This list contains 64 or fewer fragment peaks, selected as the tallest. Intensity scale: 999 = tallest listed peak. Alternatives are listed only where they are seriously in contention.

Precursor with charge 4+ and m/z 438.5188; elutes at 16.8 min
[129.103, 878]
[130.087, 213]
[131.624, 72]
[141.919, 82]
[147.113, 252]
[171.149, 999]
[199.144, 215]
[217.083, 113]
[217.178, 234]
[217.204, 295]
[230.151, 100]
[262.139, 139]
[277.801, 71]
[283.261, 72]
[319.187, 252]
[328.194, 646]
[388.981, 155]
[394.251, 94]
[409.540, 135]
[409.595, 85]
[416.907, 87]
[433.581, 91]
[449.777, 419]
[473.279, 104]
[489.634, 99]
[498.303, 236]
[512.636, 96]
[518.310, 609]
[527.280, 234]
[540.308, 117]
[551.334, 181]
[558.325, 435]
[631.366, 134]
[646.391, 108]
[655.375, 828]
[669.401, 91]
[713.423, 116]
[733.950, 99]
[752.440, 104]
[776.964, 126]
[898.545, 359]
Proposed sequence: VVSTKRPVTKPPAKDK, 0.90
Modifications: none
Formula: C78H139N23O22
Precursor mass error: -0.2 ppm
Explained intensity: 61%
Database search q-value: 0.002
From protein: HECT domain E3 ubiquitin protein ligase 4 (Hectd4, E9Q2E4)
Protein's organism: Mus musculus
Order not shown by the fragments: S3-K10, P12-K14
Marked peaks:
mz,ion
171.15,a2
129.10,y1-H2O
655.38,y6
328.19,y6 2+
518.31,y14 3+
558.33,y5
319.19,y6-H2O 2+
147.11,y1
199.14,b2
130.09,y1-NH3
551.33,y15 3+
262.14,y2
776.96,y14 2+
540.31,y5-H2O
230.15,int TK

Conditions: organism=Mus musculus. Sample details: strain: NRAS-mutated mouse melanoma cells; material: cultured melanoma cells; medium: HAM F-12 with 10% fetal bovine serum; extract: anti-ARAF immunoprecipitation, on-bead tryptic digest. The digest was prepared with trypsin. Acquired on Q Exactive HF-X with HCD.